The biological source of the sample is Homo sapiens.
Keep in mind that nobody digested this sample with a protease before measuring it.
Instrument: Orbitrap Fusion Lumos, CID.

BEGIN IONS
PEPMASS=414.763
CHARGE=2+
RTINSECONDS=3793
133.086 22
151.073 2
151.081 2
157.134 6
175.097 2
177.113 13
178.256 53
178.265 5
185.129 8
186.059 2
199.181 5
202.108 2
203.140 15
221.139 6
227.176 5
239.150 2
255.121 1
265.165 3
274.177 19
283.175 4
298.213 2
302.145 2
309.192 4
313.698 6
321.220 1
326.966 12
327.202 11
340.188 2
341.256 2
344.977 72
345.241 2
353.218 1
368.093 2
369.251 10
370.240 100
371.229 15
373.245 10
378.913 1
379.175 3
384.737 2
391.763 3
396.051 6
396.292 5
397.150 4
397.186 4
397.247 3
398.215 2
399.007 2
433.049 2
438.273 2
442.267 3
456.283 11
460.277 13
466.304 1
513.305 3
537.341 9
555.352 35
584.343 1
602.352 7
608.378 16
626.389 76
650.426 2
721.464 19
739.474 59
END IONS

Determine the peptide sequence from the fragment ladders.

A neutral mass of 827.511 Da follows from the precursor at m/z 414.763 with charge 2+.

y series, read from the C-terminus, starting from water plus a proton (19.018):
y2 203.140: +184.122 = a gap that may be A + L/I (this step gives no order)
y3 274.177: +71.037 = A
y4 373.245: +99.068 = V
y5 460.277: +87.032 = S
y7 602.352: +142.075 = a gap consistent with A + A
The gap from the last y ion to the whole peptide (MH+) is 226.17, which corresponds to a gap consistent with L/I + L/I

For the b series, read from the N-terminus and start from a proton (1.007):
b2 227.176: +226.169 = a gap consistent with L/I + L/I
b3 298.213: +71.037 = A
b4 369.251: +71.038 = A
b5 456.283: +87.032 = S
b6 555.352: +99.069 = V
b7 626.389: +71.037 = A
b8 739.474: +113.085 = L/I
Subtract the last b ion from the whole peptide (MH+, less water): 71.03 = A

The steps fix [gap 226.169]AASVALA, where a mass stands for residues that they leave open. I and L are not distinguished.

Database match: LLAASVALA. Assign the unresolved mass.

226.169: LL, 226.168 by calculation
The peptide's calculated mass is 827.512 Da.

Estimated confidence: 0.99
Peak labels: 626.389 b(7), 739.474 b(8), 555.352 b(6), 274.177 y(3), 721.464 b(8)-H2O, 608.378 b(7)-H2O, 203.140 y(2), 371.229 internal SVAL, 460.277 y(5), 456.283 b(5), 369.251 b(4), 373.245 y(4), 537.341 b(6)-H2O, 185.129 y(2)-H2O, 602.352 y(7), 227.176 b(2), 199.181 a(2), 442.267 y(5)-H2O, 513.305 y(6)-H2O, 438.273 b(5)-H2O, 298.213 b(3), 341.256 a(4), 584.343 y(7)-H2O